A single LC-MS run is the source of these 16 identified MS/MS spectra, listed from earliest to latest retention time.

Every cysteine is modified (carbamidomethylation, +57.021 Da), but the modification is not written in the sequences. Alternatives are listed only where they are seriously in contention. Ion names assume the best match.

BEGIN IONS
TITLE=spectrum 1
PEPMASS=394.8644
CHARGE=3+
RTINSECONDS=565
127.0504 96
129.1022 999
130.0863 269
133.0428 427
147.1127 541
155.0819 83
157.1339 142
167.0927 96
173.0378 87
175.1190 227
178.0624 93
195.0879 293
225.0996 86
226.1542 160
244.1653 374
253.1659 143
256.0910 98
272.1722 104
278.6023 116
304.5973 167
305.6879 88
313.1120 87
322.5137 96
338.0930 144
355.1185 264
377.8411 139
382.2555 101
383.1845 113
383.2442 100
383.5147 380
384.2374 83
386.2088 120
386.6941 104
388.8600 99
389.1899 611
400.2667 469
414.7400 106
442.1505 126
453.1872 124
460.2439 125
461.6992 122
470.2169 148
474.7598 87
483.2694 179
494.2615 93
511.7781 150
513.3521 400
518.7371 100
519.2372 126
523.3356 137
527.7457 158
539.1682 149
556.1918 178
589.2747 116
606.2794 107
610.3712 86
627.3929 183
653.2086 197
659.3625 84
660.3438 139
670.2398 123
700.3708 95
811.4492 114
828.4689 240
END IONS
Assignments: y_1-H2O+ (129.1022), y_1-NH3+ (130.0863), a_1+ (133.0428), y_1+ (147.1127), int GH-CO (167.0927), b_3++ (178.0624), int GH (195.0879), int HS (225.0996), y_2-H2O+ (226.1542), y_2+ (244.1653), b_5++ (278.6023), y_5-NH3++ (305.6879), y_8+++ (322.5137), b_3+ (355.1185), y_3-H2O+ (382.2555), y_3-NH3+ (383.2442), int NLR (384.2374), p-H2O+++ (388.8600), p-NH3+++ (389.1899), y_3+ (400.2667), y_7++ (414.7400), b_4+ (442.1505), int HSNN (453.1872), b_8-NH3++ (461.6992), b_8++ (470.2169), y_8-NH3++ (474.7598), y_8++ (483.2694), y_9++ (511.7781), y_4+ (513.3521), b_9++ (518.7371), b_9++ 13C (519.2372), b_5-NH3+ (539.1682), b_5+ (556.1918), y_5-NH3+ (610.3712), y_5+ (627.3929), b_6-NH3+ (653.2086), b_6+ (670.2398), y_7-NH3+ (811.4492), y_7+ (828.4689)
Proposed peptide: CGHSNNLRPK
ID confidence: 99%
Alternative assignments: none
Bond coverage: 9 of 9
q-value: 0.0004
Precursor neutral mass: 1181.571 Da

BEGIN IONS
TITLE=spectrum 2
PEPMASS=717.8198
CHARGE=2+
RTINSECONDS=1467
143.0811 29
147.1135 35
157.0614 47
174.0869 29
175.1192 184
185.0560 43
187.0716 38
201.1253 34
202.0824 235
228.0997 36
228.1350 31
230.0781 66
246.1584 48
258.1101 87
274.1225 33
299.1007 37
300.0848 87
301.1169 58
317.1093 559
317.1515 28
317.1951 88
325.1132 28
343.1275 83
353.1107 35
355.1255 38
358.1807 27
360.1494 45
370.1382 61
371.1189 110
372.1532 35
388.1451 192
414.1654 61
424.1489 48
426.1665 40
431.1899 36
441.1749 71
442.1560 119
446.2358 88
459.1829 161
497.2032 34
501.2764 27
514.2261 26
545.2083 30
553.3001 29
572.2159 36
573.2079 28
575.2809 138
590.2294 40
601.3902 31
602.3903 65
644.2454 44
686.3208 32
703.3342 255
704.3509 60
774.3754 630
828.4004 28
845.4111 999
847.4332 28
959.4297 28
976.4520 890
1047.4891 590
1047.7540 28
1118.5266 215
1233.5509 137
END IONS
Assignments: int AA (143.0811), a_2+ (174.0869), y_1+ (175.1192), b_2-NH3+ (185.0560), int DA (187.0716), b_2+ (202.0824), int ND (230.0781), y_2+ (246.1584), int QE (258.1101), int AAM (274.1225), b_3-H2O+ (299.1007), b_3-NH3+ (300.0848), int NDA (301.1169), b_3+ (317.1093), y_3+ (317.1951), a_4+ (360.1494), b_4-H2O+ (370.1382), b_4-NH3+ (371.1189), int NDAA (372.1532), b_4+ (388.1451), a_5+ (431.1899), b_5-H2O+ (441.1749), b_5-NH3+ (442.1560), y_4+ (446.2358), b_5+ (459.1829), b_6-H2O+ (572.2159), y_5+ (575.2809), b_6+ (590.2294), y_6+ (703.3342), y_7+ (774.3754), y_8+ (845.4111), y_9-NH3+ (959.4297), y_9+ (976.4520), y_10+ (1047.4891), y_11+ (1118.5266), y_12+ (1233.5509)
Proposed peptide: SNDAAMAAQEEAAR
ID confidence: 99%
Alternative assignments: none
Bond coverage: 12 of 13
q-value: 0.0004
Precursor neutral mass: 1433.625 Da

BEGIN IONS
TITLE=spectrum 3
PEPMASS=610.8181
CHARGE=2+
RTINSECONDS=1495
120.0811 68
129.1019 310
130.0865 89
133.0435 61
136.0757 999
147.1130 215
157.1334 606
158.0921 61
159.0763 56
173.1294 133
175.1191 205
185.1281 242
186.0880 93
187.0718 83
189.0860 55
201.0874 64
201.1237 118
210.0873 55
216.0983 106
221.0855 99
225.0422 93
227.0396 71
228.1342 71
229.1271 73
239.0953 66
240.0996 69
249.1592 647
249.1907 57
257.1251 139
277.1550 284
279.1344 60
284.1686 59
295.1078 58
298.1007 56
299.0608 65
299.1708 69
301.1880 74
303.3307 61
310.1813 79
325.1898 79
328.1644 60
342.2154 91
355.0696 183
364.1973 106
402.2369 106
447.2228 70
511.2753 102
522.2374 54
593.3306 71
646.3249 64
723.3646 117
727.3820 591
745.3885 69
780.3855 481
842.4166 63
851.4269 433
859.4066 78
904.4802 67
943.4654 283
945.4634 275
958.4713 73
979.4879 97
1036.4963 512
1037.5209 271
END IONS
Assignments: y_1-H2O+ (129.1019), y_1-NH3+ (130.0865), Imm-Y (136.0757), y_1+ (147.1130), a_2+ (157.1334), b_2+ (185.1281), int GGA (186.0880), int LGG (228.1342), int GGAA (257.1251), b_4+ (299.1708), y_3+ (301.1880), y_4+ (402.2369), y_7+ (723.3646), y_8+ (780.3855), y_9+ (851.4269), y_11+ (979.4879), y_12+ (1036.4963)
Proposed peptide: ALGGAAGGYTTGPK
ID confidence: 99%
Alternative assignments: none
Bond coverage: 9 of 13
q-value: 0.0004
Precursor neutral mass: 1219.622 Da

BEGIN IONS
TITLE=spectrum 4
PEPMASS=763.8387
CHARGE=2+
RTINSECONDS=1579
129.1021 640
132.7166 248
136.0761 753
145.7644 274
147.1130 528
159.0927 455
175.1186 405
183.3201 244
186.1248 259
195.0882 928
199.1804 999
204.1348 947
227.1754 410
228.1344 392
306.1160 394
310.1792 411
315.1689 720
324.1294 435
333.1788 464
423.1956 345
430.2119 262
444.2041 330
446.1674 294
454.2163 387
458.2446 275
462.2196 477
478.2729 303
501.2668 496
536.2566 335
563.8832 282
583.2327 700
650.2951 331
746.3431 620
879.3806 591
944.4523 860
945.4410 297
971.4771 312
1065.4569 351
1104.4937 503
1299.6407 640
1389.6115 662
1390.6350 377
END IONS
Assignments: y_1-H2O+ (129.1021), y_1+ (147.1130), Imm-W (159.0927), y_2-H2O+ (186.1248), b_2+ (195.0882), y_2+ (204.1348), b_3-H2O+ (306.1160), y_3-H2O+ (315.1689), b_3+ (324.1294), y_3+ (333.1788), b_4+ (423.1956), y_4-H2O+ (444.2041), y_4+ (462.2196), b_5+ (583.2327), b_8+ (879.3806), y_8+ (944.4523), b_9+ (1065.4569), y_9+ (1104.4937), y_12+ (1389.6115)
Proposed peptide: HGEVCPAQWEEGK
ID confidence: 99%
Alternative assignments: none
Bond coverage: 10 of 12
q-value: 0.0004
Precursor neutral mass: 1525.663 Da

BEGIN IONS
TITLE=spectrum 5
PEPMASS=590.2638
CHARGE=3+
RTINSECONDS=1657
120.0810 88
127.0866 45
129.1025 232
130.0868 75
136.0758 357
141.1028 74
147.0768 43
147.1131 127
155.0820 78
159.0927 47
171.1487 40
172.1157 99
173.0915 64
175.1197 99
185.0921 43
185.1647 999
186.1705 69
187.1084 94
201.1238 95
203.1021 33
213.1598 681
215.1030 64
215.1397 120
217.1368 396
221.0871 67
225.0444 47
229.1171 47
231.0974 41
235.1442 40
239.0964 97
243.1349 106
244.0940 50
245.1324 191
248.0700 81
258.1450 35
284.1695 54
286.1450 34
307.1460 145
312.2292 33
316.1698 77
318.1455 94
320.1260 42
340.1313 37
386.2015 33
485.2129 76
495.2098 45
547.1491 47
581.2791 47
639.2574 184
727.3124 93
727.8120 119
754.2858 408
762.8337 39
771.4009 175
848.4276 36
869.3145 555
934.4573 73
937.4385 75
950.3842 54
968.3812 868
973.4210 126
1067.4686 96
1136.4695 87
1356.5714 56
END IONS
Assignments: y_1-H2O+ (129.1025), y_1-NH3+ (130.0868), Imm-Y (136.0758), y_1+ (147.1131), a_2+ (217.1368), b_2+ (245.1324), y_2+ (284.1695), b_3+ (316.1698), y_12+++ (485.2129), y_12++ (727.3124), y_12++ 13C (727.8120), y_13++ (762.8337), y_8+ (973.4210), y_9+ (1136.4695), y_11+ (1356.5714)
Proposed peptide: MLAPGYYSQECNAHK
ID confidence: 99%
Alternative assignments: none
Bond coverage: 7 of 14
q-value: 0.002
Precursor neutral mass: 1767.770 Da

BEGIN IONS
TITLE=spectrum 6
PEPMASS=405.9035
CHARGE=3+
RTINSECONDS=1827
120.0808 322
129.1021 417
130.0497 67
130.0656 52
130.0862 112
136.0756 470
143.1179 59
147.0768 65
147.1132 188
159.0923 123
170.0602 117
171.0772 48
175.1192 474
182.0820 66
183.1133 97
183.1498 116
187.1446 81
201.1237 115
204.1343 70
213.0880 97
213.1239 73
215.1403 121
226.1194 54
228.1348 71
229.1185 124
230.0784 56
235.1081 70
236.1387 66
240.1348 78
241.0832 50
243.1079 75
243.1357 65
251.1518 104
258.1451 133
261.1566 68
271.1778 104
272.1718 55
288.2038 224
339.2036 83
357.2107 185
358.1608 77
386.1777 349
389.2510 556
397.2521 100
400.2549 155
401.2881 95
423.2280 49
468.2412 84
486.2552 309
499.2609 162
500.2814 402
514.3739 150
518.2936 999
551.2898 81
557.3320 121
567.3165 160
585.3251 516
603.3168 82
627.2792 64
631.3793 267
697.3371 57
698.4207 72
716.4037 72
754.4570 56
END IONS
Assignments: y_1+ (175.1192), int TI-CO (187.1446), int EV-CO (201.1237), int TI (215.1403), int EV (229.1185), b_2-H2O+ (240.1348), int IE (243.1357), b_2+ (258.1451), y_2-NH3+ (271.1778), y_2+ (288.2038), b_3-H2O+ (339.2036), b_3+ (357.2107), int EVE (358.1608), y_3+ (389.2510), b_4-H2O+ (468.2412), b_4+ (486.2552), y_4-H2O+ (500.2814), y_4+ (518.2936), a_5+ (557.3320), b_5-H2O+ (567.3165), b_5+ (585.3251), y_5+ (631.3793)
Proposed peptide: KEVEVIETIR
ID confidence: 99%
Alternative assignments: none
Bond coverage: 8 of 9
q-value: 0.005
Precursor neutral mass: 1214.689 Da

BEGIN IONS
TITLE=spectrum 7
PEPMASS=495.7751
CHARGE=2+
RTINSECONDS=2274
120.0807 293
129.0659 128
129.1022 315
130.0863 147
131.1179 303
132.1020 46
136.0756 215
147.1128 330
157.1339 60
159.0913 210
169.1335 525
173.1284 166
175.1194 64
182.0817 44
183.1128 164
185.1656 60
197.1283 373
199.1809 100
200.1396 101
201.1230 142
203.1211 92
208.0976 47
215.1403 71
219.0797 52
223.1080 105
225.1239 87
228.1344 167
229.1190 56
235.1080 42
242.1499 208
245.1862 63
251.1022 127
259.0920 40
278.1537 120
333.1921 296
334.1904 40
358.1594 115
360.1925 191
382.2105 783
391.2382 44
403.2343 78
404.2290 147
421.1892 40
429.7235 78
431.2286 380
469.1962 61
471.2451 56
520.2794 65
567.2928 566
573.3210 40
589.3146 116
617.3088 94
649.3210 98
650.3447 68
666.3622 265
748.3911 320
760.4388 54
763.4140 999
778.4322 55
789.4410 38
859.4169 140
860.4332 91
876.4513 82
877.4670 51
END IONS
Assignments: b_2+ (129.0659), y_1-H2O+ (129.1022), y_1-NH3+ (130.0863), Imm-Y (136.0756), y_1+ (147.1128), Imm-W (159.0913), int VP-CO (169.1335), int VP (197.1283), a_3+ (200.1396), b_3+ (228.1344), int YA (235.1080), y_2+ (333.1921), int PVY (360.1925), y_6++ (382.2105), y_3+ (404.2290), int YAW (421.1892), int PVYA (431.2286), y_4+ (567.2928), int PVYAW (617.3088), y_5+ (666.3622), y_6+ (763.4140)
Proposed peptide: AGVPVYAWK
ID confidence: 99%
Alternative assignments: none
Bond coverage: 7 of 8
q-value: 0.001
Precursor neutral mass: 989.536 Da

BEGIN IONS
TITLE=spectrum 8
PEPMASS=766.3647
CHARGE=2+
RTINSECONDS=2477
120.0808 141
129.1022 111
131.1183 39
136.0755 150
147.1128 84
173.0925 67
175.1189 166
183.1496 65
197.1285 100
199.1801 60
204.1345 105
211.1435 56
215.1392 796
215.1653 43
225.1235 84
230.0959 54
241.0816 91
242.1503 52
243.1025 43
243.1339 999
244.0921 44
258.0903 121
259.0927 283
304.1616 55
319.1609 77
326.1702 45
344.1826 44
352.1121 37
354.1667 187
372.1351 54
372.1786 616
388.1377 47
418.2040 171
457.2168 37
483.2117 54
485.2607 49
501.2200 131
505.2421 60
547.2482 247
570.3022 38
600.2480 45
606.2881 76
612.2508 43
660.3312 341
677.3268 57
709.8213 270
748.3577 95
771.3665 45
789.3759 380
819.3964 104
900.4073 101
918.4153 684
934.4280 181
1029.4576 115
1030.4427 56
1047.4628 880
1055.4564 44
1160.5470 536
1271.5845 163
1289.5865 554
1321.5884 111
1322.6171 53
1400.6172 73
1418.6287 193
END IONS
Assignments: y_1+ (175.1189), a_2+ (215.1392), b_2-H2O+ (225.1235), int EE-H2O (241.0816), b_2+ (243.1339), int EN (244.0921), int EE (259.0927), y_2+ (304.1616), a_3+ (344.1826), b_3-H2O+ (354.1667), b_3+ (372.1786), int EEE (388.1377), y_3+ (418.2040), b_4+ (485.2607), int EELE (501.2200), y_4+ (547.2482), y_5+ (660.3312), y_11++ (709.8213), y_6-H2O+ (771.3665), y_6+ (789.3759), y_7-H2O+ (900.4073), y_7+ (918.4153), y_8-H2O+ (1029.4576), y_8-NH3+ (1030.4427), y_8+ (1047.4628), y_9+ (1160.5470), y_10-H2O+ (1271.5845), y_10+ (1289.5865), y_11-H2O+ (1400.6172), y_11+ (1418.6287)
Proposed peptide: IEELEEELENER
ID confidence: 99%
Alternative assignments: none
Bond coverage: 11 of 11
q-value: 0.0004
Precursor neutral mass: 1530.715 Da

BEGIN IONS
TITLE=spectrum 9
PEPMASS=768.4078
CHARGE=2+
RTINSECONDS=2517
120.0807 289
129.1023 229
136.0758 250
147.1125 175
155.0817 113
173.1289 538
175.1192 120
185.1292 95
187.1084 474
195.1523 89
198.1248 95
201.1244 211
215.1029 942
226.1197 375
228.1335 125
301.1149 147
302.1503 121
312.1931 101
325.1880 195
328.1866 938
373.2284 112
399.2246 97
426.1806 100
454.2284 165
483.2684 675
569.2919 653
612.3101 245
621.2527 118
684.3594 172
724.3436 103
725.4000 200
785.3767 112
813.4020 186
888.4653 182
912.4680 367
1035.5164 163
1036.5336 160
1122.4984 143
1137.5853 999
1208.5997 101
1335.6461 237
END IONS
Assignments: y_1-H2O+ (129.1023), Imm-Y (136.0758), y_1+ (147.1125), int VT-CO (173.1289), int LA (185.1292), a_2+ (187.1084), int PQ-CO (198.1248), int VT (201.1244), b_2+ (215.1029), int PQ (226.1197), int QV (228.1335), int PQV (325.1880), b_3+ (328.1866), b_4+ (399.2246), int PQVE (454.2284), y_10++ (569.2919), y_6+ (684.3594), y_7+ (813.4020), y_8+ (912.4680), y_10+ (1137.5853), y_11+ (1208.5997)
Proposed peptide: DVLAPQVEYSVTSK
ID confidence: 99%
Alternative assignments: none
Bond coverage: 7 of 13
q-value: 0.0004
Precursor neutral mass: 1534.801 Da

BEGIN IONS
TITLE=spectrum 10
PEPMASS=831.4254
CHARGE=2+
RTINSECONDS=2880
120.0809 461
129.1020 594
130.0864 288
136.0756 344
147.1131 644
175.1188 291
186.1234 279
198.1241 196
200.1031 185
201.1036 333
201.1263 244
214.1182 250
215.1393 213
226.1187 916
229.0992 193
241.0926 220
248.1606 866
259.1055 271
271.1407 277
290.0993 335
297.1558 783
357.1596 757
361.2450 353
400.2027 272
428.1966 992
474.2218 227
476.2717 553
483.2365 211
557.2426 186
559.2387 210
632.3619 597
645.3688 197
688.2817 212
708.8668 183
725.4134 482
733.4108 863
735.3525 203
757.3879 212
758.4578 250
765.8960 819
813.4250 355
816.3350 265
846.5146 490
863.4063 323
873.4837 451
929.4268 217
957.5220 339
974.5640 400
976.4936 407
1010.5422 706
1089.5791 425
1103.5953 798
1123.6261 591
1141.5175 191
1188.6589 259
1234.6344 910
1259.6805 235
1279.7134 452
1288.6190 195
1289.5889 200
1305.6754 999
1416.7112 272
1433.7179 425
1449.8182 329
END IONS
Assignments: y_1-H2O+ (129.1020), y_1-NH3+ (130.0864), y_1+ (147.1131), int PQ-CO (198.1241), int QA (200.1031), a_2+ (201.1036), int LT (215.1393), int PQ (226.1187), b_2+ (229.0992), y_2+ (248.1606), int PQA (297.1558), b_3+ (357.1596), y_3+ (361.2450), a_4+ (400.2027), b_4+ (428.1966), y_4+ (476.2717), int PQAME (557.2426), b_5+ (559.2387), y_6+ (632.3619), b_6+ (688.2817), y_7+ (733.4108), y_14-NH3++ (757.3879), y_14++ (765.8960), b_7+ (816.3350), b_8+ (929.4268), y_9-NH3+ (957.5220), y_10+ (1103.5953), y_11+ (1234.6344), y_12+ (1305.6754), y_13-NH3+ (1416.7112)
Proposed peptide: MPQAMEQLTGVDITK
ID confidence: 99%
Alternative assignments: none
Bond coverage: 13 of 14
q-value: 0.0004
Precursor neutral mass: 1660.836 Da

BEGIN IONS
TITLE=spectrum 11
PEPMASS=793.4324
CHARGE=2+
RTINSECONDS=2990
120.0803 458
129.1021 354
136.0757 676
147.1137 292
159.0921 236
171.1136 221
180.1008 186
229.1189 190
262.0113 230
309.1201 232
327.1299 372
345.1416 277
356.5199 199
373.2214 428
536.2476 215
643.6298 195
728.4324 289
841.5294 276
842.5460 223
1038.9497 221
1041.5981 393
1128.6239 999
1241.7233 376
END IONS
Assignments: b_3-H2O+ (327.1299), b_3+ (345.1416), y_3+ (373.2214), y_6+ (728.4324), y_9+ (1041.5981), y_10+ (1128.6239), y_11+ (1241.7233)
Proposed peptide: ESQISAEIELLPTR
ID confidence: 90%
Alternative assignments: none
Bond coverage: 5 of 13
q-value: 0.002
Precursor neutral mass: 1584.850 Da

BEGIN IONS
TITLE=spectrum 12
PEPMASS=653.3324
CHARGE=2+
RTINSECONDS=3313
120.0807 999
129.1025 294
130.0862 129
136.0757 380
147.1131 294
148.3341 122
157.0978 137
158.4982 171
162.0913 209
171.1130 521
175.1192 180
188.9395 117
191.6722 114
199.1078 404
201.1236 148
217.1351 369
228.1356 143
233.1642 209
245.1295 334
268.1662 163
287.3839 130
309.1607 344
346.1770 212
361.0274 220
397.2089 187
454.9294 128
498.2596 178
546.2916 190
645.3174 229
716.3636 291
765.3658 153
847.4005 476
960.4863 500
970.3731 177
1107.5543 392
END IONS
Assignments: Imm-F (120.0807), y_1-H2O+ (129.1025), y_1-NH3+ (130.0862), Imm-Y (136.0757), y_1+ (147.1131), a_2+ (171.1130), b_2+ (199.1078), int PF-CO (217.1351), int PF (245.1295), b_3+ (346.1770), y_3+ (397.2089), y_4+ (498.2596), y_6+ (716.3636), y_7+ (847.4005), y_8+ (960.4863), y_9+ (1107.5543)
Proposed peptide: TPFLMAFTSYK
ID confidence: 99%
Alternative assignments: none
Bond coverage: 7 of 10
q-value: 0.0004
Precursor neutral mass: 1304.650 Da

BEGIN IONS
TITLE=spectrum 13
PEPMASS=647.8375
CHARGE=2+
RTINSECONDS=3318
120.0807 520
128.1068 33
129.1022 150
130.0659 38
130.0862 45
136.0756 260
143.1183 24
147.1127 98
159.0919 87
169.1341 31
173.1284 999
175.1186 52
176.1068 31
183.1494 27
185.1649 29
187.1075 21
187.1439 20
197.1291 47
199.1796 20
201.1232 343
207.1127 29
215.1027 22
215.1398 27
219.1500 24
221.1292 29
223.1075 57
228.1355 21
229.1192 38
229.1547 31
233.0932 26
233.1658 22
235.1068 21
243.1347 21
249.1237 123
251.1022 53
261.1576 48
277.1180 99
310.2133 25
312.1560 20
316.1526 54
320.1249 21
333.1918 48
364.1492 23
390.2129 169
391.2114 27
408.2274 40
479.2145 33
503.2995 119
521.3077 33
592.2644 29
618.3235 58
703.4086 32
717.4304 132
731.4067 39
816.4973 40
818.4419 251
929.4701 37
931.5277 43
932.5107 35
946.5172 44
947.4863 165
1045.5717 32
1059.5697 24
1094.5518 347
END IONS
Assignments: Imm-F (120.0807), y_1-H2O+ (129.1022), y_1-NH3+ (130.0862), y_1+ (147.1127), Imm-W (159.0919), a_2+ (173.1284), b_2+ (201.1232), int LD (229.1192), int FE-CO (249.1237), int FE (277.1180), int SLD (316.1526), y_2+ (333.1918), int FES (364.1492), y_3+ (390.2129), y_4+ (503.2995), y_5+ (618.3235), y_6+ (731.4067), y_7+ (818.4419), y_8-H2O+ (929.4701), y_8+ (947.4863), y_9+ (1094.5518)
Proposed peptide: TVFESLDIGWK
ID confidence: 99%
Alternative assignments: none
Bond coverage: 9 of 10
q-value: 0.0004
Precursor neutral mass: 1293.660 Da

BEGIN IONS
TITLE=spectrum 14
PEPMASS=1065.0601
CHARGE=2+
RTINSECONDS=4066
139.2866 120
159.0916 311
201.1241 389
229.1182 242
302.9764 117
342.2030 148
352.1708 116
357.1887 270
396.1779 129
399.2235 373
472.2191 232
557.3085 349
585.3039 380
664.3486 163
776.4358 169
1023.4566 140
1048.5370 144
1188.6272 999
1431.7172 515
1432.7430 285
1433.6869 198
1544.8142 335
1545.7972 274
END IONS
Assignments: Imm-W (159.0916), a_2+ (201.1241), b_2+ (229.1182), b_3+ (342.2030), b_4+ (399.2235), int GWID (472.2191), a_5+ (557.3085), b_5+ (585.3039), y_7+ (776.4358), y_11+ (1188.6272), y_13+ (1431.7172), y_14+ (1544.8142)
Proposed peptide: DIIGWIDQPSVELSNALMK
ID confidence: 90%
Alternative assignments: none
Bond coverage: 7 of 18
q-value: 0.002
Precursor neutral mass: 2128.106 Da

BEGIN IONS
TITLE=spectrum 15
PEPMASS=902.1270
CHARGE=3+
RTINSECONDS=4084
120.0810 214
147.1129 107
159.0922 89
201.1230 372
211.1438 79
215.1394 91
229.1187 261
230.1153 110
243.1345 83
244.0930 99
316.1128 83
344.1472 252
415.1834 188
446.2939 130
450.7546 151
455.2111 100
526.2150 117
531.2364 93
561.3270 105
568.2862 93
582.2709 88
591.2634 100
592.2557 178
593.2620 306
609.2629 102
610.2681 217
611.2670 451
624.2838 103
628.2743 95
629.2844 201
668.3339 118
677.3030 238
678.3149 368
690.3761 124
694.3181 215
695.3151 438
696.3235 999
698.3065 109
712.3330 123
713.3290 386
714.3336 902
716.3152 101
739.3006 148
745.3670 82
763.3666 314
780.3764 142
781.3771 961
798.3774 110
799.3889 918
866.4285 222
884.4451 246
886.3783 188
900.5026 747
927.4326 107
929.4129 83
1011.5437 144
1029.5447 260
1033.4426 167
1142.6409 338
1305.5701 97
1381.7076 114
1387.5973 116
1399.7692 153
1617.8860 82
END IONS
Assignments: Imm-F (120.0810), y_1+ (147.1129), a_2+ (201.1230), y_4-NH3++ (215.1394), b_2+ (229.1187), int DAE (316.1128), b_3+ (344.1472), b_4+ (415.1834), y_4+ (446.2939), y_8++ (450.7546), int PLED (455.2111), b_5-H2O+ (526.2150), y_5+ (561.3270), y_6+ (690.3761), b_7-H2O+ (698.3065), b_7+ (716.3152), y_8+ (900.5026), y_9-H2O+ (1011.5437), y_9+ (1029.5447), y_10+ (1142.6409), b_12+ (1305.5701), y_13+ (1399.7692)
Proposed peptide: DLDAETAQSFNIGTVIEPLEDLSVK
ID confidence: 99%
Alternative assignments: none
Bond coverage: 12 of 24
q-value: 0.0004
Precursor neutral mass: 2703.359 Da

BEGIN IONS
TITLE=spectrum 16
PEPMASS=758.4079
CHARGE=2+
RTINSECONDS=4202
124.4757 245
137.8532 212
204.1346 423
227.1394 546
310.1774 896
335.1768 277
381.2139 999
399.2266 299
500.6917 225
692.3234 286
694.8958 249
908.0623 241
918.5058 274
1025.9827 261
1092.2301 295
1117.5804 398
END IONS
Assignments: y_2+ (204.1346), b_2+ (227.1394), b_3-H2O+ (310.1774), y_3+ (335.1768), b_4-H2O+ (381.2139), b_4+ (399.2266), y_6+ (692.3234), y_8+ (918.5058), y_10+ (1117.5804)
Proposed peptide: [Acetyl]-ALTAAQLLDELMGK
ID confidence: 90%
Alternative assignments: none
Bond coverage: 6 of 13
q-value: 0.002
Precursor neutral mass: 1514.801 Da

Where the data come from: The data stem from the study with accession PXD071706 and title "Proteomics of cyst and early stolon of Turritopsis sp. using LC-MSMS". Recorded for this sample: organism: Turritopsis sp; material: early stolon; treatment: mechanical injury. The peptides result from digestion with trypsin. Tandem mass spectra were obtained on LTQ Orbitrap by means of HCD fragmentation.